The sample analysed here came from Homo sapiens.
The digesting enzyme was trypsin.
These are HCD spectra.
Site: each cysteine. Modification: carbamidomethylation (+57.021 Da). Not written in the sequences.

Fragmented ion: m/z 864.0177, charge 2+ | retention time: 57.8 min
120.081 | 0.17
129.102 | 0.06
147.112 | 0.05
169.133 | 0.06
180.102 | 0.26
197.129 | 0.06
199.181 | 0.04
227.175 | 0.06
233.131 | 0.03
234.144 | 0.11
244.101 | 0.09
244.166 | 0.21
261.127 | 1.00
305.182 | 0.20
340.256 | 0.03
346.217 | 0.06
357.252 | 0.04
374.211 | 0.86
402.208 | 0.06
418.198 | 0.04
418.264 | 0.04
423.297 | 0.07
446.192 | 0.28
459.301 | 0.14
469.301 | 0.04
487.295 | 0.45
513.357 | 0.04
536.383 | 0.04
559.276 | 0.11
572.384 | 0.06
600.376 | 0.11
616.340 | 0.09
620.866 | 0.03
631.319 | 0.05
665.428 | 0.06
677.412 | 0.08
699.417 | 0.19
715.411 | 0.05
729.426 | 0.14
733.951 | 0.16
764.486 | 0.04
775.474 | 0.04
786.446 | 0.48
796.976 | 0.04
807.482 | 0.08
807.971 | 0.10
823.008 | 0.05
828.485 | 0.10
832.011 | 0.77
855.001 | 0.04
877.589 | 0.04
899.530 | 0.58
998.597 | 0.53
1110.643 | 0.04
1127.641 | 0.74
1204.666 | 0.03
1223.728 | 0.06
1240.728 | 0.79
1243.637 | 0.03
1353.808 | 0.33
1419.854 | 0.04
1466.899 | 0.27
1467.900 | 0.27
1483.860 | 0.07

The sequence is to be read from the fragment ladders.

Converting the precursor at m/z 864.0177 (2+) to neutral mass gives 1726.021 Da.

y series (read from the C-terminus; start 19.018, water plus a proton):
y1 147.112: +128.094 = K
y2 244.166: +97.054 = P
y3 357.252: +113.086 = L/I
y4 513.357: +156.105 = R
y 699.417: +186.060 = perhaps W, or A + D, or E + G (order unknown)
y 786.446: +87.029 = S
y 899.530: +113.084 = L/I
y 998.597: +99.067 = V
y 1127.641: +129.044 = E
y 1240.728: +113.087 = L/I
y 1353.808: +113.080 = L/I
y 1466.899: +113.091 = L/I
MH+ exceeds the last y ion by 260.13, corresponding to perhaps L/I + M(+15.99), or P + Y (order unknown)

Series: b; read from: N-terminus; start: a proton (1.007):
b2 261.127: +260.120 = perhaps L/I + M(+15.99), or P + Y (order unknown)
b3 374.211: +113.084 = L/I
b4 487.295: +113.084 = L/I
b5 600.376: +113.081 = L/I
b6 729.426: +129.050 = E
b7 828.485: +99.059 = V
b 1483.860: +655.375 = a gap, left open
End of the b ladder to MH+ - H2O: 225.16 = perhaps K + P (order unknown)

The steps fix [gap 260.120]LLLEVLS[gap 186.060]RLPK, where a mass stands for residues that they leave open. I and L are not distinguished.

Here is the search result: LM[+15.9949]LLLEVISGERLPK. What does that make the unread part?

LM[+15.9949] accounts for the 260.120 gap (calc. 260.119).
GE accounts for the 186.060 gap (calc. 186.064).
Peptide mass: 1726.006 Da (calculated).

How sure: 90%
Annotated peaks: y1 at 147.11 | y2 at 244.17 | y3 at 357.25 | y4 at 513.36 | y6 at 699.42 | y7 at 786.45 | y8 at 899.53 | y9 at 998.60 | y10 at 1127.64 | y11 at 1240.73 | y11^2 at 620.87 | y12 at 1353.81 | y12^2 at 677.41 | y13 at 1466.90 | y13^2 at 733.95 | b2 at 261.13 | b3 at 374.21 | b4 at 487.30 | b5 at 600.38 | b6 at 729.43 | b7 at 828.49 | b13 at 1483.86 | y1-H2O at 129.10 | b2-CH4SO at 197.13 | b4-CH4SO at 423.30 | b5-CH4SO at 536.38 | b6-CH4SO at 665.43 | b13-CH4SO at 1419.85 | a2 at 233.13 | a3 at 346.22 | a4 at 459.30 | a5 at 572.38 | parent-CH4SO^2 at 832.01 | parent-H2O^2 at 855.00 | int LL-CO at 199.18 | int LL at 227.18 | int LLLE at 469.30 | y13 iso1 at 1467.90